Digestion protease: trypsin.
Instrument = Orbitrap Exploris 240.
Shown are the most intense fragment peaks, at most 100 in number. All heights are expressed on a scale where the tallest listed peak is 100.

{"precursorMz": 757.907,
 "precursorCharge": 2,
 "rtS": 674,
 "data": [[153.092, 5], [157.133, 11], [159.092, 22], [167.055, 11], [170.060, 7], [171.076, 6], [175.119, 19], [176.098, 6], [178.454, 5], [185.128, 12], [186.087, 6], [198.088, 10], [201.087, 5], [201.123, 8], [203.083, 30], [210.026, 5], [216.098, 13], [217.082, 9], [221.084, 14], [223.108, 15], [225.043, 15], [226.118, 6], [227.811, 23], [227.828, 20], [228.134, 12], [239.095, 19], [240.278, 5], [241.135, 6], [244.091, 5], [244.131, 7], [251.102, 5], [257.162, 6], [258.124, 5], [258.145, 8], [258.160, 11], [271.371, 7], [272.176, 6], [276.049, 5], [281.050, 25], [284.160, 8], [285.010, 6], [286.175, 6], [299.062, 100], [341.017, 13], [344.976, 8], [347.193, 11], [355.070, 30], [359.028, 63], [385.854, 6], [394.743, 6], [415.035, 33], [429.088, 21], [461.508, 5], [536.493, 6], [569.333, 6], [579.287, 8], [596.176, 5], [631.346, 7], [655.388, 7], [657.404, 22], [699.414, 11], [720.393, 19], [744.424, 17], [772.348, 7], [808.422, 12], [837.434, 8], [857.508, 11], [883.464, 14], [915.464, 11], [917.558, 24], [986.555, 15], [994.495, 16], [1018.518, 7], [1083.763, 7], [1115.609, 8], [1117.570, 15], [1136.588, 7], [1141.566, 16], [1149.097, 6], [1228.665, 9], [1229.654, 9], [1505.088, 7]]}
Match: ALTNEEILNAVAEK
P(correct): 90%
Modified residues: none | Share of listed intensity explained: 11% | Bond coverage: 8 of 13 | Stretches of unproven order: A1-L2, N9-V11, A12-K14
Peak labels:
157.133  a2
185.128  b2
258.145  y2-H2O
286.175  b3
347.193  y3
631.346  y6
744.424  y7
857.508  y8
986.555  y9
1115.609  y10
1229.654  y11